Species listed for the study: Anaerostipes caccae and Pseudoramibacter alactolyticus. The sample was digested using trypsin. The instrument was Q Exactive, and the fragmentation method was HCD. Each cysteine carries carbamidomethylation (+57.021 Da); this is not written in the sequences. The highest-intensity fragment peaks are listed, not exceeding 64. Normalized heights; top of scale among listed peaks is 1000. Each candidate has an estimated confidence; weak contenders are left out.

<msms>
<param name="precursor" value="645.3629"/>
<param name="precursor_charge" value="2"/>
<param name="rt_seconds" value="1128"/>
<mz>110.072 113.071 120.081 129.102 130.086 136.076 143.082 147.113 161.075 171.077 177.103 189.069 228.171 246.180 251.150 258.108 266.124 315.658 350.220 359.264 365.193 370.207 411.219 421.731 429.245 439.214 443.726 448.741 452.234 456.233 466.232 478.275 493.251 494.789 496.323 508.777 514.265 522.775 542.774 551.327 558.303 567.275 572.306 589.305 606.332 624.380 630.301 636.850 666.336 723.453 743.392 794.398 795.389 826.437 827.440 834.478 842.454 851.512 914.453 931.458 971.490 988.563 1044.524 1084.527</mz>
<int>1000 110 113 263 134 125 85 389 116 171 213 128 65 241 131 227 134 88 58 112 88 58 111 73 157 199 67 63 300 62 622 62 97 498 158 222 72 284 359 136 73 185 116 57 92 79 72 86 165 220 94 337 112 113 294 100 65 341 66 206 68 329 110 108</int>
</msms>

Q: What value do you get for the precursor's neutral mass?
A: 1288.711 Da, the result of (m/z minus 1.00728) times 2.

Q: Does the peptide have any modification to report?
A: No reportable modification.

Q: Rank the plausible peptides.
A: GMIHQVQHLVK 0.99

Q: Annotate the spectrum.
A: Imm-H = 110.072, b8(2+) = 466.232, y8(2+) = 494.789, y1 = 147.113, y7 = 851.512, b7 = 794.398, y8 = 988.563, b9(2+) = 522.775, y1-H2O = 129.102, y2 = 246.180, y6 = 723.453, b8 = 931.458, b4 = 439.214, b5 = 567.275, b6 = 666.336, y4 = 496.323, y9(2+) = 551.327, y1-NH3 = 130.086, internal HQ = 266.124, internal IH = 251.150, b2 = 189.069, a2 = 161.075, b10(2+) = 572.306, y3 = 359.264, a4 = 411.219, b9 = 1044.524, y7-NH3 = 834.478, internal HQVQ = 493.251, internal HQV = 365.193, parent-NH3(2+) = 636.850, y5 = 624.380, b9-NH3(2+) = 514.265, y2-H2O = 228.171, internal IHQV = 478.275, internal HLV = 350.220

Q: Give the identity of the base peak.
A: What appears at m/z 110.072 is Imm-H, namely the immonium ion of histidine.

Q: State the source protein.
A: Large ribosomal subunit protein uL30 (rpmD, B0MGV5, Anaerostipes caccae), residues 48 to 58.

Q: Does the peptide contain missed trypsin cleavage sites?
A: It has none.

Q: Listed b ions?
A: b2, b4, b5, b6, b7, b8, b9 and b10.